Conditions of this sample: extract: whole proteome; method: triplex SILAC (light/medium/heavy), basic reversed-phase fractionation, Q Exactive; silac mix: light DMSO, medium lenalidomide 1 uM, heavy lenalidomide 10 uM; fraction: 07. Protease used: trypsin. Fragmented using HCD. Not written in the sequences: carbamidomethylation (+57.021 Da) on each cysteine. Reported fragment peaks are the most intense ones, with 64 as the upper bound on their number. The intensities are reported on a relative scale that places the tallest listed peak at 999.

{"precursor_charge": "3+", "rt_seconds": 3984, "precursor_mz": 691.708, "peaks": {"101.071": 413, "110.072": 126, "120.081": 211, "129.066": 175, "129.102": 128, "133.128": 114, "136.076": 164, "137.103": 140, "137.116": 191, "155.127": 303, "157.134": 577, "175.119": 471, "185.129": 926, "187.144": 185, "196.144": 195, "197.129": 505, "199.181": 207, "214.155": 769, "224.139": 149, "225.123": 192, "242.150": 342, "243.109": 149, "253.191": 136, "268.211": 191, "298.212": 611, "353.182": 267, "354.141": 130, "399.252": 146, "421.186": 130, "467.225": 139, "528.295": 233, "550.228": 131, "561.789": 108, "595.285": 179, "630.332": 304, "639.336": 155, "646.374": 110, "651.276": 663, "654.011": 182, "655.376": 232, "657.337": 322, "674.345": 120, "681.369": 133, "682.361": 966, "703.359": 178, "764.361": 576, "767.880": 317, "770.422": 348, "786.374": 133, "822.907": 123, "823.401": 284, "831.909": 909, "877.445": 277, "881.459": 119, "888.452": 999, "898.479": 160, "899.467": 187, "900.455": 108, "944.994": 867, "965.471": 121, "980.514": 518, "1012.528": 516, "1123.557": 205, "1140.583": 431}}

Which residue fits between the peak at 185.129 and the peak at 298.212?
The gap equals 113.083 and corresponds to leucine or isoleucine (L/I), which has a residue mass of 113.084.

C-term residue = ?
Arginine, written R.

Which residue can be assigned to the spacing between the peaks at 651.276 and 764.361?
Taking the difference yields 113.085, in agreement with leucine or isoleucine (L/I), residue mass 113.084.

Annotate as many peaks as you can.
imm(Q) (101.071), a2 (157.134), y1 (175.119), b2 (185.129), int. LQ-CO (214.155), int. LQ (242.150), b3 (298.212), y3 (421.186), y4 (550.228), y15+++ (630.332), b11-H2O++ (646.374), y5 (651.276), y16+++ (654.011), b11++ (655.376), y11++ (703.359), y6 (764.361), y12++ (767.880), y13-H2O++ (822.907), y13-NH3++ (823.401), y13++ (831.909), y7 (877.445), y14++ (888.452), y15++ (944.994), y16++ (980.514)

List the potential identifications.
LALLQEERDKLITEMDR (0.99)